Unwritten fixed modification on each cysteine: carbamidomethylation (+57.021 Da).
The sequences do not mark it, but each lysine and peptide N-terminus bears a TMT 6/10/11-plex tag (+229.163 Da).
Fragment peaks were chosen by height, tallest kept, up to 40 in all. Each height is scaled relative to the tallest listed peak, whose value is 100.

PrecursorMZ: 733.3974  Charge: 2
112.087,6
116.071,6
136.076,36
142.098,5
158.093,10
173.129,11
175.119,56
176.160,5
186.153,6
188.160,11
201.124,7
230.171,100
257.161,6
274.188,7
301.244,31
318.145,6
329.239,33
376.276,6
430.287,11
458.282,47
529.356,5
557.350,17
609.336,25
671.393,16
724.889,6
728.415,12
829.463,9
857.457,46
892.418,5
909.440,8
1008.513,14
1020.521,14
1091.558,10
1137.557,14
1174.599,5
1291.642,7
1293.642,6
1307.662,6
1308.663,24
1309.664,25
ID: VEVNGEYATVR, 99%
PTMs: only the fixed ones; Molecular formula: C61[13C]4H105N16[15N]O21; Monoisotopic mass: 1464.7775 Da; Precursor mass error: +1.8 ppm; Intensity explained: 83%; From protein: Tubulin-specific chaperone E (Tbce, Q8CIV8); Organism: Mus musculus; Precursor neutral mass: 1464.780 Da; Order not shown by the fragments: none
Fragment assignments:
Imm-R-NH3 112.087
Imm-Y 136.076
y1-NH3+ 158.093
int TV-CO 173.129
y1+ 175.119
int TV 201.124
tag ion 230.171
y2-NH3+ 257.161
y2+ 274.188
a1+ 301.244
b1+ 329.239
a2+ 430.287
b2+ 458.282
a3+ 529.356
b3+ 557.350
y5+ 609.336
b4+ 671.393
p-NH3++ 724.889
b5+ 728.415
a6+ 829.463
b6+ 857.457
y8-NH3+ 892.418
y8+ 909.440
y9+ 1008.513
b7+ 1020.521
b8+ 1091.558
y10+ 1137.557
b9-H2O+ 1174.599

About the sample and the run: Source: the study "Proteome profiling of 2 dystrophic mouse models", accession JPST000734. Sample organism: Mus musculus. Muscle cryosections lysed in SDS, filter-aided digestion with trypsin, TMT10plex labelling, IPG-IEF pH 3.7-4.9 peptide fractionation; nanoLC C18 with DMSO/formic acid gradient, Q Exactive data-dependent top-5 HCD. Experimental condition: strain: C57BL/6 background; material: tibialis anterior muscle; health: mixed: healthy and Duchenne muscular dystrophy models; multiplexed genotypes: wild type, mdx, mdx52 (3 mice each); fraction: IEF fraction 48. Cleavage enzyme: trypsin. Spectra from Q Exactive, fragmentation method HCD.